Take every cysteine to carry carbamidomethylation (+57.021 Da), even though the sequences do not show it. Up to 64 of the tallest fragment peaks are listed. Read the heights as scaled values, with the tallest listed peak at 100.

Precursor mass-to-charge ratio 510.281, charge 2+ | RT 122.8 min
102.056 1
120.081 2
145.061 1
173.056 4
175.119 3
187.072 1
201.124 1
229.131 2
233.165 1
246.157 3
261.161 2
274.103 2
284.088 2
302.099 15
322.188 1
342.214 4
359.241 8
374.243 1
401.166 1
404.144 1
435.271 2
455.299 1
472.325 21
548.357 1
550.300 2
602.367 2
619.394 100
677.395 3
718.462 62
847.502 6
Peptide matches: {"DGEVFLLAR": "99%"}
Formula: C46H74N12O14
Matched intensity: 95%
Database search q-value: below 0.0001
Assignments: 102.056 (immonium E); 120.081 (immonium F); 145.061 (a2); 173.056 (b2); 175.119 (y1); 187.072 (GE internal); 229.131 (y2-NH3); 233.165 (FL-CO internal); 246.157 (y2); 261.161 (FL internal); 274.103 (a3); 284.088 (b3-H2O); 302.099 (b3); 342.214 (y3-NH3); 359.241 (y3); 374.243 (FLL internal); 401.166 (b4); 455.299 (y4-NH3); 472.325 (y4); 602.367 (y5-NH3); 619.394 (y5); 718.462 (y6); 847.502 (y7)

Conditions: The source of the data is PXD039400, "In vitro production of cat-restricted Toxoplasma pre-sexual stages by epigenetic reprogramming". The study's record names Homo sapiens and Toxoplasma gondii RH. Sample conditions: strain: RH AP2XII-1 mAID / AP2XI-2 mAID; material: infected human foreskin fibroblast cells; genotype: AP2XII-1 and AP2XI-2 conditional double knockdown (auxin-inducible degron); treatment: indole-3-acetic acid (AP2 depletion); time: 48 h; medium: DMEM with 10% fetal bovine serum. Proteins were subjected to digestion with trypsin. The measurements were made on Q Exactive HF.